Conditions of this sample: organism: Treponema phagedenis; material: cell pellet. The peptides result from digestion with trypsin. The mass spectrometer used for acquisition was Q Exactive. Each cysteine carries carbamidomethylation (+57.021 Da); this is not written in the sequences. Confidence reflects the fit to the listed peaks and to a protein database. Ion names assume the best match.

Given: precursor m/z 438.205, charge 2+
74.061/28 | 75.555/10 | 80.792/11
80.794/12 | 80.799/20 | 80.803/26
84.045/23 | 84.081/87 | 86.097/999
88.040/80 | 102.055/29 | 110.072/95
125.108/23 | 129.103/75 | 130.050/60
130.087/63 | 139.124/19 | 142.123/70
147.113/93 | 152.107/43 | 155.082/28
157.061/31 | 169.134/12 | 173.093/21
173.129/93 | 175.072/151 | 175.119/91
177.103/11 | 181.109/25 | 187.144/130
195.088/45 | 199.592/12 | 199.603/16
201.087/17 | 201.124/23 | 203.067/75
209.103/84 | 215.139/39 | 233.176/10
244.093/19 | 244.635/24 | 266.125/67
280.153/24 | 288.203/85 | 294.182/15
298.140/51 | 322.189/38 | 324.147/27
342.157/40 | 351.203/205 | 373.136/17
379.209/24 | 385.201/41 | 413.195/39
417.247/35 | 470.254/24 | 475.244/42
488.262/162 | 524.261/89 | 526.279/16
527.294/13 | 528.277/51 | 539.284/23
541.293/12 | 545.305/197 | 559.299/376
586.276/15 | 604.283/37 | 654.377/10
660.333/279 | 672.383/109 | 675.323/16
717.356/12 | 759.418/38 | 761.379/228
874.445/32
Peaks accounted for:
- 175.12: y1 +R
- 475.24: y3 +NW
- 604.28: y4 +E
- 675.32: y5 +A
- 201.09: b2 +EA
- 586.28: y4-H2O
- 102.06: a1
- 173.09: a2
- 84.05: immonium E-H2O
Candidates:
1) EAAENWR [good, 90%]
Modified residues: none
Chemical formula: C37H54N12O13
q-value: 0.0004
Neutral mass: 874.395 Da
Stretches of unproven order: E1-A2, N5-W6
Probably mixed in: DSIAHGFK, charge 2, m/z 437.73; its peaks: y1 147.11, b2 203.07, y2 294.18, y3 351.20, y4 488.26, y5 559.30, y6 672.38, y7 759.42